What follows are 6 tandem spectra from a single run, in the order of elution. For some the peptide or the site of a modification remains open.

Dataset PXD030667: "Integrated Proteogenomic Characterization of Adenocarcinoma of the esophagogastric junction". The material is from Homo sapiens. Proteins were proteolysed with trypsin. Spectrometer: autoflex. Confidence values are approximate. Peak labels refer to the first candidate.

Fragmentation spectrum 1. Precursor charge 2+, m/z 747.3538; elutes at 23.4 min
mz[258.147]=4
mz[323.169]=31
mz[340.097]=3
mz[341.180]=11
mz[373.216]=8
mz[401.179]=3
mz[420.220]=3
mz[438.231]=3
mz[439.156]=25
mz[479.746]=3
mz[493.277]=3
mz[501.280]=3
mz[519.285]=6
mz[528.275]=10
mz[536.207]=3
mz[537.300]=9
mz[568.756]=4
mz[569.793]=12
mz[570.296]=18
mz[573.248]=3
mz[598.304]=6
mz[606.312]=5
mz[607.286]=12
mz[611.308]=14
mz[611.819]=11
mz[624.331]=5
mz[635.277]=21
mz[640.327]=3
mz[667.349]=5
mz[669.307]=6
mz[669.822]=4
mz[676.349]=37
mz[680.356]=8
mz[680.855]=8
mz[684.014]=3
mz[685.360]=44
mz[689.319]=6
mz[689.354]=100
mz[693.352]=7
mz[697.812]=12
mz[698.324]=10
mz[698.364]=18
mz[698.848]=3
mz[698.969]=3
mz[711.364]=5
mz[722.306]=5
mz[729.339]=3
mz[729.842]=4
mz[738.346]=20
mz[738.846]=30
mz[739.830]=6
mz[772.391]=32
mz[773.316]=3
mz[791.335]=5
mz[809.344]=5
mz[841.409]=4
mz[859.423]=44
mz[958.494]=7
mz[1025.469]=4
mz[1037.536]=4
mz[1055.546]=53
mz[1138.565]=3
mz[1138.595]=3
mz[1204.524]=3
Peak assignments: 373.216 [y3 +TPR], 501.280 [y4 +Q], 685.360 [y6 +PS], 772.391 [y7 +S], 859.423 [y8 +S], 958.494 [y9 +V], 479.746 [y9++], 1055.546 [y10 +P], 528.275 [y10++], 669.307 [y12++ +TT[Phospho]], 697.812 [y13++ +G], 258.147 [b3 +VGT], 439.156 [b4 +T[Phospho]], 536.207 [b5 +P], 635.277 [b6 +V], 722.306 [b7 +S], 809.344 [b8 +S], 570.296 [y5-H2O], 667.349 [y6-H2O], 841.409 [y8-H2O], 1037.536 [y10-H2O], 1138.595 [y11-H3PO4], 569.793 [y11-H3PO4++], 341.180 [b4-H3PO4], 438.231 [b5-H3PO4], 537.300 [b6-H3PO4], 624.331 [b7-H3PO4], 711.364 [b8-H3PO4], 791.335 [b8-H2O], 1204.524 [b12-H2O], 607.286 [a6], 698.364 [precursor-H3PO4++], 738.346 [precursor-H2O++], 738.846 [precursor-NH3++]
Call: VGTT[Phospho]PVSSPSQTPR (firm)
Formula: C59H101N18O25P; Matched intensity: 59%; Bonds covered: 10 of 13; Protein: Neurobeachin-like protein 2 (NBEAL2, Q6ZNJ1); Residues: 2006-2019

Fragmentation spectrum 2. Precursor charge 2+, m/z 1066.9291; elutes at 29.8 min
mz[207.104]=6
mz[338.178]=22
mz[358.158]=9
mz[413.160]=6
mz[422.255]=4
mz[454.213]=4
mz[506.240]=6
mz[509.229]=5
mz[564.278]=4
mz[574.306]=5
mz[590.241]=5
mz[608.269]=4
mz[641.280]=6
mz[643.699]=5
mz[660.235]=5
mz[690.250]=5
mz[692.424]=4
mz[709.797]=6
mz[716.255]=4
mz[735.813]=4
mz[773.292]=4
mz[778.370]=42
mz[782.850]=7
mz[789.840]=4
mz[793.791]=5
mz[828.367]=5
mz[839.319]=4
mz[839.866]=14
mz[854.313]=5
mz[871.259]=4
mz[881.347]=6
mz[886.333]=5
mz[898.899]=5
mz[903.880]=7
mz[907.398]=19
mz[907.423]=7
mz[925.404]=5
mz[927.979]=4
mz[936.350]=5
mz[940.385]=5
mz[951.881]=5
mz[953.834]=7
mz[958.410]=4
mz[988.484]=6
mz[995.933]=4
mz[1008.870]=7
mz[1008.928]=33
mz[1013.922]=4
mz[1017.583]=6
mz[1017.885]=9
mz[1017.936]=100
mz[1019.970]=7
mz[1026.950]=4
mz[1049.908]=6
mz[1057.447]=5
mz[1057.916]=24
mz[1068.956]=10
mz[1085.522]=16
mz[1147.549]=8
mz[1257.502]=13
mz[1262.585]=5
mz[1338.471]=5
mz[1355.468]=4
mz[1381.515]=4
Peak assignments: 338.178 [y2 +YR], 778.370 [y6], 907.423 [y7 +E], 358.158 [b3 +EVE], 1355.468 [b11], 1147.549 [y9-NH3], 789.840 [y13-H3PO4++], 903.880 [y15-H3PO4++], 641.280 [b6-H3PO4], 1257.502 [b11-H3PO4], 1338.471 [b11-NH3], 1017.936 [precursor-H3PO4++], 1057.916 [precursor-H2O++]
Call: EVEVS[Phospho]DDDEKEPEVDYR (good)
Formula: C85H130N21O41P; Matched intensity: 44%; Bonds covered: 4 of 16; Protein: Myosin light chain kinase, smooth muscle (MYLK, Q15746); Residues: 1434-1450; Cleavage: one end was not made by the enzyme

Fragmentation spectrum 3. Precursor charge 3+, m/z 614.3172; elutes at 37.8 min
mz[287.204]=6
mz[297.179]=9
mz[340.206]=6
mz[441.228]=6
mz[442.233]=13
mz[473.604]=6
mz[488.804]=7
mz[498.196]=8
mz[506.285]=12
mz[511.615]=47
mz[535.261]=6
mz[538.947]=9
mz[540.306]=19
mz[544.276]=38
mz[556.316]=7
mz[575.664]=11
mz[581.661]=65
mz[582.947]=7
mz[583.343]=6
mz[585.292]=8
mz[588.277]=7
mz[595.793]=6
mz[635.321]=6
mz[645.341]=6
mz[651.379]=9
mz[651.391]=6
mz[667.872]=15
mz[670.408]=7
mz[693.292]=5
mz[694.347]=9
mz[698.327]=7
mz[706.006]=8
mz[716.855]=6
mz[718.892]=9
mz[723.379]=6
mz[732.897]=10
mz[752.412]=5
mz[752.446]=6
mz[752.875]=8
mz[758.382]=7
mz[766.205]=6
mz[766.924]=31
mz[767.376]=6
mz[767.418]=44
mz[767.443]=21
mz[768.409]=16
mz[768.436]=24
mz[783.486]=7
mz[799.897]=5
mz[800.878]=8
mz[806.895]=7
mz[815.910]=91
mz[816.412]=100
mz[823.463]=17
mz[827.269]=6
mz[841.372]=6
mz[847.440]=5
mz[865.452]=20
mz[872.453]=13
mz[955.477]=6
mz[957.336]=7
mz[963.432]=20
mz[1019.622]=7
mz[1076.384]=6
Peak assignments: 498.196 [y4], 963.432 [y8], 595.793 [y10++ +VK], 716.855 [y12++ +LE], 767.376 [y13++ +T], 815.910 [y14++ +P], 544.276 [y14+++], 872.453 [y15++ +L], 651.379 [b6], 556.316 [y5-H3PO4], 768.409 [y7-H3PO4], 865.452 [y8-H3PO4], 667.872 [y12-H3PO4++], 758.382 [y13-H2O++], 766.924 [y14-H3PO4++], 806.895 [y14-H2O++], 823.463 [y15-H3PO4++], 581.661 [precursor-H3PO4+++], 816.412 [y14++ isotope]
Call: PLPTLEVKPPDRPSS[Phospho]K (fair); PLPTLEVKPPDRPS[Phospho]SK (speculative)
Protein: Splicing factor, suppressor of white-apricot homolog (SFSWAP, Q12872); Residues: 729-744

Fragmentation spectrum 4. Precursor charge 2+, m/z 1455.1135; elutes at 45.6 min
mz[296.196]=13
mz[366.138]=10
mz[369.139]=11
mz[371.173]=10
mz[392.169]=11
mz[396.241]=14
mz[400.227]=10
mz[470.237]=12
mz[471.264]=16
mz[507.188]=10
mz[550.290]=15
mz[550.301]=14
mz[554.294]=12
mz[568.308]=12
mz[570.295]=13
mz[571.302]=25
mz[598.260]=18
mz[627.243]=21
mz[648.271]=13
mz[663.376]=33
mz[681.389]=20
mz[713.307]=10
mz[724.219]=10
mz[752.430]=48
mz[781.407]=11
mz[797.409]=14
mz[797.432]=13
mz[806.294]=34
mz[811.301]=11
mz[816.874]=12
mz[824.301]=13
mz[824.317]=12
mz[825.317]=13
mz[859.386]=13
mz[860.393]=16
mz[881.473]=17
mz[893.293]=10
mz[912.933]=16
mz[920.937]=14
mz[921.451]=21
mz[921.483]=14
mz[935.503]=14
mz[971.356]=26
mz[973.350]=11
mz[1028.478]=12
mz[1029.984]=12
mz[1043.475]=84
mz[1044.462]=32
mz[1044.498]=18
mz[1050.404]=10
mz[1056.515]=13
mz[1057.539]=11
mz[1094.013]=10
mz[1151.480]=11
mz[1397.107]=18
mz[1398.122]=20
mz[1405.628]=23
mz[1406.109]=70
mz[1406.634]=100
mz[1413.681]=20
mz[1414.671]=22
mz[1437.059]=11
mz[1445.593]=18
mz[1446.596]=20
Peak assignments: 570.295 [y4], 859.386 [y7 +SSD], 1043.475 [y9 +PS], 1413.681 [y13], 1028.478 [y19++], 724.219 [b5], 1405.628 [precursor-H3PO4++], 1445.593 [precursor-H2O++], 571.302 [y4 isotope], 860.393 [y7 isotope]
Call: EYY[Phospho]STESEPLTN[Deamidated]GGQKPSSSDTFFR picked at isotope +1 (speculative); EYYS[Phospho]TESEPLTNGGQKPSSSDTFFR picked at isotope +2 (speculative); EYYST[Phospho]ESEPLTNGGQKPSSSDTFFR picked at isotope +2 (speculative); EYYSTES[Phospho]EPLTNGGQKPSSSDTFFR picked at isotope +2 (speculative)

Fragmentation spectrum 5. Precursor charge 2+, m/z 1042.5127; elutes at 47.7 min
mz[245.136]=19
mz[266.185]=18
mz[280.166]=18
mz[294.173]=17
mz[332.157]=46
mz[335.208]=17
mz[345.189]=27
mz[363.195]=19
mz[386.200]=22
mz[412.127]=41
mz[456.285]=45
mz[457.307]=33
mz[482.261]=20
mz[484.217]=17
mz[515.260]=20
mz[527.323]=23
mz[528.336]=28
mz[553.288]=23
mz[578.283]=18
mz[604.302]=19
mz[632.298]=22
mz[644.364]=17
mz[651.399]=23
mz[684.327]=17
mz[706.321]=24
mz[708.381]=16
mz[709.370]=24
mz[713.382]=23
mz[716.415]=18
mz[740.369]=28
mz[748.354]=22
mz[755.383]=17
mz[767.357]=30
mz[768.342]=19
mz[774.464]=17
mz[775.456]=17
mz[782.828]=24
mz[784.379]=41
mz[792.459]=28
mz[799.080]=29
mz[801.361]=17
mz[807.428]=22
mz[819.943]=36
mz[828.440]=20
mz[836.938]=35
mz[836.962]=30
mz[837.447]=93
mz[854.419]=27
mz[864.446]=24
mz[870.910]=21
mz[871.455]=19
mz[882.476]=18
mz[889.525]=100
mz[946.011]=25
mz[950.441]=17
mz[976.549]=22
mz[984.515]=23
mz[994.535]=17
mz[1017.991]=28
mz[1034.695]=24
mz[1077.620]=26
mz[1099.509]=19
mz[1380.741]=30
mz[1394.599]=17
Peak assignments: 456.285 [y4], 527.323 [y5 +A], 792.459 [y8 +PPA], 889.525 [y9 +P], 976.549 [y10 +S], 1077.620 [y11 +T], 836.962 [y17++], 412.127 [b3 +PFS[Phospho]], 775.456 [y8-NH3], 828.440 [y17-NH3++], 871.455 [y18-H3PO4++], 708.381 [b7-H3PO4], 482.261 [int(PPVTS)]
Call: PFS[Phospho]PPVTSNTSPPPAAPLAR (speculative); PFSPPVTS[Phospho]NTSPPPAAPLAR (speculative); PFSPPVT[Phospho]SNTSPPPAAPLAR (speculative); PFSPPVTSNT[Phospho]SPPPAAPLAR (speculative)
Protein: F-BAR domain only protein 2 (FCHO2, Q0JRZ9); Residues: 486-505

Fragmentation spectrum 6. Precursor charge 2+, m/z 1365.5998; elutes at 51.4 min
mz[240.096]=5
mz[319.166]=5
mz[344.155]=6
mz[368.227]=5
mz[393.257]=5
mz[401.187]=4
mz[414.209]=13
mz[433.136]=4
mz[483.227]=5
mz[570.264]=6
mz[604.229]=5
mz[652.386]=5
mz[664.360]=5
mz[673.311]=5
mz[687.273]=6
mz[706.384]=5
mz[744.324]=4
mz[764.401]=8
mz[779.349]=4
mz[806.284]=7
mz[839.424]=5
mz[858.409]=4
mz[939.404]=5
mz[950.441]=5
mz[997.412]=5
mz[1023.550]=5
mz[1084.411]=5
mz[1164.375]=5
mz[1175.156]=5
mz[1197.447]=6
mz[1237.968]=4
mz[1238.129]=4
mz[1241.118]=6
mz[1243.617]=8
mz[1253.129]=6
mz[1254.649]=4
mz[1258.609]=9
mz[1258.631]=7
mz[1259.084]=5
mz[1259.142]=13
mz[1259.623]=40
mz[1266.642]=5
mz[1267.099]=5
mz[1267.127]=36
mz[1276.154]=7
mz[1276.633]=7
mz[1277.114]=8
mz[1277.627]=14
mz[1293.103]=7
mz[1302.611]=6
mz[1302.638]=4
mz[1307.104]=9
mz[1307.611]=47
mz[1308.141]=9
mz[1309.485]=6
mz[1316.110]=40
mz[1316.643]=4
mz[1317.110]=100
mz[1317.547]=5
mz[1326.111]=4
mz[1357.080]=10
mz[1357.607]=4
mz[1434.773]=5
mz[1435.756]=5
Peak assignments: 652.386 [y6], 1023.550 [y9 +LEE], 1434.773 [y14], 414.209 [b3 +RQE], 1164.375 [b9], 764.401 [y7-NH3], 839.424 [y16-NH3++], 483.227 [b4-H3PO4], 570.264 [b5-H3PO4], 1197.447 [b10-H3PO4], 1316.110 [precursor-H3PO4++]
Call: RQES[Phospho]SS[Phospho]SLEMPSGVALEEGAHVLR picked at isotope +1 (speculative); RQES[Phospho]SSS[Phospho]LEMPSGVALEEGAHVLR picked at isotope +1 (speculative); RQESS[Phospho]S[Phospho]SLEMPSGVALEEGAHVLR picked at isotope +1 (speculative); RQESS[Phospho]SS[Phospho]LEMPSGVALEEGAHVLR picked at isotope +1 (speculative)